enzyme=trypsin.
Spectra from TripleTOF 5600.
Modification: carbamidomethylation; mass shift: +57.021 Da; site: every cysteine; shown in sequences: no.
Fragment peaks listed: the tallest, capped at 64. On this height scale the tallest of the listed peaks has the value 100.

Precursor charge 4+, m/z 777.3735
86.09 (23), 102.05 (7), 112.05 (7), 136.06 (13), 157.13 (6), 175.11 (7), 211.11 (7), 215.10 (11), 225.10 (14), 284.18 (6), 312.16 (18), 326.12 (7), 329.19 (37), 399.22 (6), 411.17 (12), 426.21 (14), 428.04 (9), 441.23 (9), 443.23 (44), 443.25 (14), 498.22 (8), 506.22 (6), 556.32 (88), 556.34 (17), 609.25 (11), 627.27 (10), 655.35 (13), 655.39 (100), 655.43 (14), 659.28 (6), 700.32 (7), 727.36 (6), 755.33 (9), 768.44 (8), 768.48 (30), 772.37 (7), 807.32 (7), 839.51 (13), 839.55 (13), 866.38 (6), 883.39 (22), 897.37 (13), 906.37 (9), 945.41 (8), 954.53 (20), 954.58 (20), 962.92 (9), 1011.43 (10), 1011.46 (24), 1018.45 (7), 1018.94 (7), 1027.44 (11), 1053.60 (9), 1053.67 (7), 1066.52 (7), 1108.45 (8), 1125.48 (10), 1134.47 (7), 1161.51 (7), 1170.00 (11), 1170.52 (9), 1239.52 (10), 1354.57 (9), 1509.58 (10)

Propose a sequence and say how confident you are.
SHWSEQQQNNDN[Deamidated]GSPTLEVDALVLNPGR
Confidence: high

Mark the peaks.
329.19: y3
443.23: y4
556.32: y5
655.39: y6
768.48: y7
839.51: y8
954.53: y9
1053.60: y10
225.10: b2
411.17: b3
883.39: b7
1011.43: b8
506.22: b8++
1125.48: b9
1239.52: b10
807.32: b14++
906.37: b16++
962.92: b17++
1027.44: b18++
1134.47: b20++
1170.00: b21++
312.16: y3-NH3
426.21: y4-NH3
609.25: b5-H2O
1108.45: b9-NH3
1509.58: b13-NH3
897.37: b16-H2O++
215.10: int. VD
399.22: int. SPTL
441.23: int. PTLE
443.25: int. TLEV

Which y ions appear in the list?
y3, y4, y5, y6, y7, y8, y9 and y10.

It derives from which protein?
Transcriptional regulatory protein CpxR (cpxR, P0AE89), residues 118 to 145.

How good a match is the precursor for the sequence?
Theoretical m/z 777.3670; mass error +8.4 ppm.